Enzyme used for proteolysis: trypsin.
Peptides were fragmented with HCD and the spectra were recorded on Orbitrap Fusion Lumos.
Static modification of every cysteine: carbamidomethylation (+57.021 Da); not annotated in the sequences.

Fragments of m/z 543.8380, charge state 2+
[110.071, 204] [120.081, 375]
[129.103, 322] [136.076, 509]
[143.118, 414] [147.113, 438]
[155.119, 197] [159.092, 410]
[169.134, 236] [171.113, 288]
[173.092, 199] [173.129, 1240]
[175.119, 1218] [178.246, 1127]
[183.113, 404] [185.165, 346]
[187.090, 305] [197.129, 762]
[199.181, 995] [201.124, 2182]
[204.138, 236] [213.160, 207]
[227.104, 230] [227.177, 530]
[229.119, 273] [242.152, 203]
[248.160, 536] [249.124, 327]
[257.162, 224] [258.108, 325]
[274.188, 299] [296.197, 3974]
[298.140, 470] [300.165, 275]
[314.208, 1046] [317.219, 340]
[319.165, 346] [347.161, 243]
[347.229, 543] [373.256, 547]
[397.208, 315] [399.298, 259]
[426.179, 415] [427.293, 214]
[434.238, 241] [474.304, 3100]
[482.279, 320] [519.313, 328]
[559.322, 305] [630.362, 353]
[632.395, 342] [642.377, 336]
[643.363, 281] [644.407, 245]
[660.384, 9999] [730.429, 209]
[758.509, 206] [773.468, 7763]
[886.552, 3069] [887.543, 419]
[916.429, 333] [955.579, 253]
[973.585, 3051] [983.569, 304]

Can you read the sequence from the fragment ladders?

From precursor m/z 543.8380 and charge 2+, the neutral mass comes to 1085.661 Da.

y series | from C-terminus | start H2O + H+ (19.018):
y1 175.119: +156.101 = R
y2 274.188: +99.069 = V
y3 373.256: +99.068 = V
y4 474.304: +101.048 = T
y5 660.384: +186.080 = W
y6 773.468: +113.084 = L/I
y7 886.552: +113.084 = L/I
y8 973.585: +87.033 = S
Whole peptide (MH+) minus the last y ion: 113.08 = L/I

For the b series, read from the N-terminus and start from a proton (1.007):
b2 201.124: +200.117 = a gap (could be L/I + S, or T + V, in either order)
b3 314.208: +113.084 = L/I
b4 427.293: +113.085 = L/I

The matched peptide reads LSILWTVVR and has a calculated mass of 1085.660 Da. Telling L from I takes more than these masses.

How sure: high, 99%
Interpreted peaks: 660.384 (y5) | 773.468 (y6) | 296.197 (b3-H2O) | 474.304 (y4) | 886.552 (y7) | 973.585 (y8) | 201.124 (b2) | 173.129 (a2) | 175.119 (y1) | 314.208 (b3) | 199.181 (int(IL-CO)) | 373.256 (y3) | 227.177 (int(IL)) | 159.092 (imm W) | 183.113 (b2-H2O) | 642.377 (y5-H2O) | 274.188 (y2) | 643.363 (y5-NH3) | 399.298 (a4) | 955.579 (y8-H2O) | 257.162 (y2-NH3) | 427.293 (b4)